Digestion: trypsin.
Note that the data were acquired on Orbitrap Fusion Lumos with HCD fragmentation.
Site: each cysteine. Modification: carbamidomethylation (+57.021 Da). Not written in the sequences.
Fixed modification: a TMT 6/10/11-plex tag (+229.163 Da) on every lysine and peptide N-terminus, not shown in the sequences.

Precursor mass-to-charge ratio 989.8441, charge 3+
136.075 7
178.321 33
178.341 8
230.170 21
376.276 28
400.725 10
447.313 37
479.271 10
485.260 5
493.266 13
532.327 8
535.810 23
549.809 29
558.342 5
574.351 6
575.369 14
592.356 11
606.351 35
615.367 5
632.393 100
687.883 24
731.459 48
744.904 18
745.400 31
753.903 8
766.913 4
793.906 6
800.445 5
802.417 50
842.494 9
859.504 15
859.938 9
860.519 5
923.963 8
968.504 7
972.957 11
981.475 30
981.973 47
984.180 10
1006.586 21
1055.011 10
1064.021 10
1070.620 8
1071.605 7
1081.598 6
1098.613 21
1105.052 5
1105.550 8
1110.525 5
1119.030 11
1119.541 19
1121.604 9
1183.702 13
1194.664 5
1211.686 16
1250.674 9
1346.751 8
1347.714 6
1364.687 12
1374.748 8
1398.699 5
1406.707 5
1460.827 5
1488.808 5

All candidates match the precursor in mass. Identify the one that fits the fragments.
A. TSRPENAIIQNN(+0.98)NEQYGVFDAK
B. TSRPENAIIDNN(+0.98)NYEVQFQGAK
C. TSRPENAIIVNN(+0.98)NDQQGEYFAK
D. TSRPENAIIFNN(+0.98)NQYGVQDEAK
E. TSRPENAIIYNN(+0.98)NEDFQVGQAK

Best fit: E
Totals of matched b and y ions: 10 for A, 13 for B, 10 for C, 10 for D and 26 for E.

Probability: 0.95
Explained peaks:
376.276	y1
447.313	y2
575.369	y3
632.393	y4
731.459	y5
1006.586	y7
1121.604	y8
1250.674	y9
1364.687	y10
574.351	b3
800.445	b5
400.725	b5++
493.266	b7++
1098.613	b8
549.809	b8++
1211.686	b9
606.351	b9++
1374.748	b10
687.883	b10++
1488.808	b11
744.904	b11++
802.417	b12++
923.963	b14++
981.475	b15++
1055.011	b16++
1119.030	b17++
558.342	y3-NH3
615.367	y4-NH3
842.494	y6-NH3
968.504	b7-NH3
1081.598	b8-NH3
1194.664	b9-NH3
793.906	b12-NH3++
972.957	b15-NH3++
1110.525	b17-NH3++
1070.620	a8
1183.702	a9
984.180	precursor-NH3+++
136.075	imm. Y
230.170	cleaved tag
745.400	b11++ M+1
981.973	b15++ M+1
1119.541	b17++ M+1